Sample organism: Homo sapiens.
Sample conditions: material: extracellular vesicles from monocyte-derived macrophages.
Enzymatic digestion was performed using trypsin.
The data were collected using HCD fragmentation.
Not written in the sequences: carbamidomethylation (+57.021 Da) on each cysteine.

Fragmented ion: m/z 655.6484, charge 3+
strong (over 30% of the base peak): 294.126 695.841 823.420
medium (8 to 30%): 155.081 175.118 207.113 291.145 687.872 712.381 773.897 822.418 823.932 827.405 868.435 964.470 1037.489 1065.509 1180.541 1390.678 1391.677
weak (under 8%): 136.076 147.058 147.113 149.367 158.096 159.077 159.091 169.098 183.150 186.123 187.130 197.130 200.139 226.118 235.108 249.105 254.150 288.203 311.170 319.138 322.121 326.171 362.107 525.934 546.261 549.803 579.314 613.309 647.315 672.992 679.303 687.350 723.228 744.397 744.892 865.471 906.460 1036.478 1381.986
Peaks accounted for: 136.076: imm(Y), 147.058: a1, 155.081: internal PG, 175.118: y1, 197.130: internal VP, 254.150: internal PGV, 294.126: a2, 322.121: b2, 326.171: internal PLD, 579.314: internal PGVPLD, 613.309: y4, 647.315: y10++, 679.303: internal PLDTHD, 695.841: y11++, 712.381: y5, 773.897: y13++, 822.418: y14++, 827.405: y6, 964.470: y7, 1065.509: y8, 1180.541: y9, 1390.678: y11, 1391.677: y11 M+1
Best match: (+43.01)-MFPGVPLDTHDVFQYR
Confidence: almost certain
Modifications: carbamylation on the N-terminus
Theoretical neutral mass: 1963.9251 Da
Bond coverage: 11 of 15
From protein: Matrix metalloproteinase-9 (MMP9, P14780)
Protein positions: 653-668
Species: Homo sapiens
Neutral mass: 1963.923 Da